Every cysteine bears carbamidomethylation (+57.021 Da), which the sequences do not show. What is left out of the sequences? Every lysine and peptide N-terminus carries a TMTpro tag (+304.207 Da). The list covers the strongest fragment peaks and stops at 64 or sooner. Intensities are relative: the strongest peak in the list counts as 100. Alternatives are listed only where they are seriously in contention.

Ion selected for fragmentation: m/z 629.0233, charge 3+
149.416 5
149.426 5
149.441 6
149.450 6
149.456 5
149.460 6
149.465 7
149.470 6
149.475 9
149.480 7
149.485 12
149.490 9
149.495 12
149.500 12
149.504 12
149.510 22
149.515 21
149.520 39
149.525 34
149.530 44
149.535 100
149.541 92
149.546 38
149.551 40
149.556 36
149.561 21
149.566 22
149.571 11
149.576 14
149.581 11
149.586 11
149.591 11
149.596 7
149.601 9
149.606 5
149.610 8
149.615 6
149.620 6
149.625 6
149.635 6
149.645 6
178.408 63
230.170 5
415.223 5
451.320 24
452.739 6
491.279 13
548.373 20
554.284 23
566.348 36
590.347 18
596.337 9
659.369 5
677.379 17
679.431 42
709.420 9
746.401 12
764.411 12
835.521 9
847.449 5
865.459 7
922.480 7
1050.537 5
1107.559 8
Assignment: ADVSSTGQGVIDK
Estimated confidence: 99%
Modified residues: only the fixed ones; Chemical formula: C68[13C]14H139N17[15N]4O28; Calculated mass: 1884.0450 Da; Backbone bonds with an ion: 11 of 12; Protein match: Nuclear receptor coactivator 3 (NCOA3, Q9Y6Q9); Protein positions: 98-110; Species: Homo sapiens; Order not shown by the fragments: A1-D2
Ions assigned: 451.32 is y1, 491.28 is b2, 566.35 is y2, 590.35 is b3, 596.34 is y9-NH3^2+, 659.37 is b4-H2O, 677.38 is b4, 679.43 is y3, 746.40 is b5-H2O, 764.41 is b5, 835.52 is y5, 847.45 is b6-H2O, 865.46 is b6, 922.48 is b7, 1050.54 is b8, 1107.56 is b9

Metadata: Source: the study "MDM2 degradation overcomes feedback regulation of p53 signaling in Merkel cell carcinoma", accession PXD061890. The sample was prepared from Homo sapiens. Digest: trypsin. Instrument: Orbitrap Fusion Lumos, HCD.